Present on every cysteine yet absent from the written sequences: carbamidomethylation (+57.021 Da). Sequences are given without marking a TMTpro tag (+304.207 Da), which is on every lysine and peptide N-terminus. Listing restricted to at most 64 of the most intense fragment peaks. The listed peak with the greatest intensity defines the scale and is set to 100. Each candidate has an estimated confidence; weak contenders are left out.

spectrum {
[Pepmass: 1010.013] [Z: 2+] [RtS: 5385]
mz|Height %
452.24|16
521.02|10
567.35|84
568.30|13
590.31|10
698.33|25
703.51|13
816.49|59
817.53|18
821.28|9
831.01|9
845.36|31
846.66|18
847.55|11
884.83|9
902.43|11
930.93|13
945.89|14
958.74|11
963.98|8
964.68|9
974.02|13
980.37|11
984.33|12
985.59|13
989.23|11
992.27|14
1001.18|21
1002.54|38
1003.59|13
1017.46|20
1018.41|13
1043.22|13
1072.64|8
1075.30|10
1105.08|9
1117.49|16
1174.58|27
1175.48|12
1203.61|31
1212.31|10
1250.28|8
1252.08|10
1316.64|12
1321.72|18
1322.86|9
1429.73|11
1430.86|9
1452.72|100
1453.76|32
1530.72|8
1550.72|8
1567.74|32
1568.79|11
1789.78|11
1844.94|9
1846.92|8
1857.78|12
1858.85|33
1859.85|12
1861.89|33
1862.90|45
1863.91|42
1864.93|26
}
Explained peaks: 590.31 [y5], 703.51 [y6], 816.49 [y7], 1002.54 [y9], 1117.49 [y10], 1174.58 [y11], 1321.72 [y12], 1452.72 [y13], 1567.74 [y14], 452.24 [b1], 567.35 [b2], 698.33 [b3], 845.36 [b4], 902.43 [b5], 1017.46 [b6], 1203.61 [b8], 1316.64 [b9], 1429.73 [b10], 1530.72 [b11], 1844.94 [b14], 1550.72 [y14-NH3], 1001.18 [p-H2O 2+], 568.30 [b2 isotope], 817.53 [y7 isotope], 1003.59 [y9 isotope], 1018.41 [b6 isotope], 1175.48 [y11 isotope], 1322.86 [y12 isotope], 1430.86 [b10 isotope], 1453.76 [y13 isotope], 1568.79 [y14 isotope]
Suggested sequence: FDMFGDGELLTQVSR - confident
Bond coverage: 11 of 14
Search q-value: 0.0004
Source protein: Retinol-binding protein 3 (RBP3, P10745)
Residues: 1047-1061
Species: Homo sapiens
Observed mass: 2018.011 Da
Order not fixed by the main ion series: G7-E8, Q12-S14

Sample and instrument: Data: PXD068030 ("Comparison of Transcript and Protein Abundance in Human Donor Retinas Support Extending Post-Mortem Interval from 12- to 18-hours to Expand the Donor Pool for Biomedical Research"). This sample is of Homo sapiens origin. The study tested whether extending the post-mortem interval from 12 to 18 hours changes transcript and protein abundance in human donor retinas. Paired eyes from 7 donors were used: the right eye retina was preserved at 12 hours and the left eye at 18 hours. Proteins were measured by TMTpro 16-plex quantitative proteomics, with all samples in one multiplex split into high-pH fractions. Sample conditions: material: retina (macular punch inferior to fovea); mixed in multiplex: post-mortem interval 12 h and 18 h, 7 donors; fraction: high pH fraction 28% acetonitrile. Digestion enzyme: trypsin. Which instrument and fragmentation? Orbitrap Eclipse and CID. Low-resolution MS/MS; allow 0.5 m/z on fragment masses.